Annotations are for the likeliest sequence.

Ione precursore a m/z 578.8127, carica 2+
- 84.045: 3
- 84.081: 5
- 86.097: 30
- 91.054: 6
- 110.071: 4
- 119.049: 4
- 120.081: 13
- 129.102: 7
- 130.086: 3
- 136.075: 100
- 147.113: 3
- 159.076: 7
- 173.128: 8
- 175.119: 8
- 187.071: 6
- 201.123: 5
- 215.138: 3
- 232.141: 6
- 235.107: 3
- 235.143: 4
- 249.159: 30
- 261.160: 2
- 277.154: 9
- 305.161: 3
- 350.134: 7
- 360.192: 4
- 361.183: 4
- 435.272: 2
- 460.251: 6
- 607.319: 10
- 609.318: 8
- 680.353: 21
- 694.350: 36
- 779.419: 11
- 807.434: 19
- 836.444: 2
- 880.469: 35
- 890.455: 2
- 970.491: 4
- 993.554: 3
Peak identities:
  175.119 y1
  435.272 y3
  609.318 y4
  305.161 y4^2+
  680.353 y5
  779.419 y6
  880.469 y7
  993.554 y8
  277.154 b2
  360.192 b3-H2O
  249.159 a2
  173.128 internal TV-CO
  201.123 internal TV
  215.138 internal LT
  261.160 internal IF
  86.097 Imm-L/I
  120.081 Imm-F
  136.075 Imm-Y
Likeliest peptide: YLTVAC[Propionamide]IFR
How sure: very likely, 90%
Runners-up: none in contention
Modifications: propionamide on C6
Calculated monoisotopic mass: 1155.6111 Da
Intensity explained: 66%
Bonds covered: 7 of 8
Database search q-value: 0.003

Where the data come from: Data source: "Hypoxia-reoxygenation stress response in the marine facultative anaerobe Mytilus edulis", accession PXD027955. The sample is from Mytilus edulis. Sample conditions: material: digestive gland mitochondria; extract: phosphoprotein enrichment; treatment: hypoxia-reoxygenation (10 min anoxia, 15 min reoxygenation). The peptides come from proteins digested with trypsin. The spectra were recorded on Q Exactive.